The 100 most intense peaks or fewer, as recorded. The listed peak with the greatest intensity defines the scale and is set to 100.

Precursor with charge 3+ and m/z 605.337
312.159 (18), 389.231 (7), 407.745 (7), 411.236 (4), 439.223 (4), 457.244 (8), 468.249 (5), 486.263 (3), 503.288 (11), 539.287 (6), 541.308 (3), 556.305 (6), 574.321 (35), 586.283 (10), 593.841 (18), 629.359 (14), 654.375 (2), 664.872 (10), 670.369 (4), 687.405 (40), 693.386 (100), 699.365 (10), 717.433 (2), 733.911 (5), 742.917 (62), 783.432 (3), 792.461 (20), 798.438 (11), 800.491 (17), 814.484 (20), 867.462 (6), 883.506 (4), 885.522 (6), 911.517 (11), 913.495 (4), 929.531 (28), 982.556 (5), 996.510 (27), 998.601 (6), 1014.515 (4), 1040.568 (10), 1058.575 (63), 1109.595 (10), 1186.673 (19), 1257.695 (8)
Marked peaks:
y4	503.288
y5 +A	574.321
y6 +I	687.405
y7 +I	800.491
y8 +E	929.531
y9 +E	1058.575
y10 +K	1186.673
y10^2+	593.841
y11 +A	1257.695
y11^2+	629.359
y12^2+ +A	664.872
y13^2+ +G	693.386
y14^2+ +V	742.917
y15^2+ +V	792.461
b5	486.263
b10	1014.515
y5-H2O	556.305
y6-NH3	670.369
y8-H2O	911.517
y9-H2O	1040.568
y14-H2O^2+	733.911
b3-H2O	312.159
b5-H2O	468.249
b6-H2O	539.287
b9-H2O	867.462
b10-H2O	996.510
b11-H2O	1109.595
Proposed peptides:
  ETVVGAAKEEIIANLEK	secure, 99%
Molecular formula: C79H136N20O28 | Monoisotopic mass: 1812.9833 Da | Explained intensity: 83% | Cleavages seen: 12 of 16 | Protein's organism: Arabidopsis thaliana | Order taken from the database: E1-T2, N14-K17

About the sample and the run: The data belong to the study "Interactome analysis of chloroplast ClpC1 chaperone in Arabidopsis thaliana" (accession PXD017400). This one is from Arabidopsis thaliana. Sample details: material: rosette leaf, StrepTactin affinity eluate. The protease here was trypsin. The mass spectrometer was Q Exactive.